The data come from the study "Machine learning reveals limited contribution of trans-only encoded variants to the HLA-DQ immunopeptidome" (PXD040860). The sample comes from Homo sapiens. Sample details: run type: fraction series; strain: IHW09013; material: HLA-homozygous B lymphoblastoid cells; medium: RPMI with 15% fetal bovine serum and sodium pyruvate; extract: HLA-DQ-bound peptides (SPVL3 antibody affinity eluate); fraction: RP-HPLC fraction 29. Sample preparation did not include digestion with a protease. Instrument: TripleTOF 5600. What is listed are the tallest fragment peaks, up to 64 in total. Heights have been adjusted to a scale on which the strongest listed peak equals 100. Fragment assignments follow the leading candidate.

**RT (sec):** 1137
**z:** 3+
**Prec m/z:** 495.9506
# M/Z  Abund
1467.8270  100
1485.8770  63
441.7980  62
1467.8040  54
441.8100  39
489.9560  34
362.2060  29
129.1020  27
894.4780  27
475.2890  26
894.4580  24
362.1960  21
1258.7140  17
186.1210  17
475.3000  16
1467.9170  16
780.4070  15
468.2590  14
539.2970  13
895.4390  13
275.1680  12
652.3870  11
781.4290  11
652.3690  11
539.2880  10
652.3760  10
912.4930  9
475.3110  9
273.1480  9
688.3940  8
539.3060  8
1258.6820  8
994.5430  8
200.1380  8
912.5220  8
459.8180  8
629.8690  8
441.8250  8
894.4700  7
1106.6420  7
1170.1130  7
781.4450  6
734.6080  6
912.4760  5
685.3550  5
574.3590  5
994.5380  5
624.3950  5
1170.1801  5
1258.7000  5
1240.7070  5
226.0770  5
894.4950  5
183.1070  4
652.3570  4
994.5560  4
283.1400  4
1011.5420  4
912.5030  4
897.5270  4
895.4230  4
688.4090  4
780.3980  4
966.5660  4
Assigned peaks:
| m/z | ion |
|---|---|
| 275.1680 | y3 |
| 362.2060 | y4 |
| 475.2890 | y5 |
| 574.3590 | y6 |
| 688.3940 | y7 |
| 1258.7140 | y12 |
| 629.8690 | y12^2 |
| 912.4930 | b8 |
| 1011.5420 | b9 |
| 912.5220 | y9-18 |
| 1240.7070 | y12-18 |
| 468.2590 | b4-17 |
| 539.2970 | b5-17 |
| 652.3760 | b6-17 |
| 781.4290 | b7-17 |
| 894.4780 | b8-18 |
| 994.5380 | b9-17 |
| 1106.6420 | b10-18 |
| 200.1380 | a2 |
| 489.9560 | prec-18^3 |
Call: QVTRALENVLSGKA (strong)
Modifications: none
Monoisotopic mass: 1484.8311 Da
Mass error: -0.8 ppm
Explained intensity: 28%
Bonds covered: 6 of 13
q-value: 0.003
Protein match: NADH dehydrogenase [ubiquinone] 1 alpha subcomplex subunit 2 (NDUFA2, O43678)